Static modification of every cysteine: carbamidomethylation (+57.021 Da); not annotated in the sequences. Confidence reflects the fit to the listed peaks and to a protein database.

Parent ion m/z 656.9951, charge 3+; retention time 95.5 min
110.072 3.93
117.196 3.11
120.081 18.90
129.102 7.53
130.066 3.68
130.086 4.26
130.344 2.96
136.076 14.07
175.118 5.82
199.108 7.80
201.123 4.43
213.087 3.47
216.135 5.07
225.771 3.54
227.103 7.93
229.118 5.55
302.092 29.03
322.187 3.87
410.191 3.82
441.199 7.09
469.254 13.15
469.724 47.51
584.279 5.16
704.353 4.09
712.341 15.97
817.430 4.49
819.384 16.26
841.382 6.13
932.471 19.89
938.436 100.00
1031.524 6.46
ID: SKYPDIDLVPEQDFFR
Reliability: 0.99
Modifications: none
Error: +0.3 ppm
Backbone bonds with an ion: 11 of 15
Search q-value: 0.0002
Order not shown by the fragments: S1-K2, Y3-I6
Identified fragments:
imm F	120.081
imm Y	136.076
y1	175.118
b2-NH3	199.108
int(DI-CO)	201.123
int(PD)	213.087
b2	216.135
int(PE)	227.103
int(DI)	229.118
y2	322.187
b7++	410.191
int(PDID)	441.199
y3	469.254
y7++	469.724
y4	584.279
b6	704.353
y5	712.341
b7	819.384
y6	841.382
b8	932.471
y7	938.436
b9	1031.524

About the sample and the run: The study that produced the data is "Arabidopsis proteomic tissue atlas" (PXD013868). The origin of the sample is Arabidopsis thaliana. The sample: strain: Columbia-0; genotype: wild type. The peptides come from proteins digested with trypsin. Instrument: Q Exactive HF (fragmentation by HCD).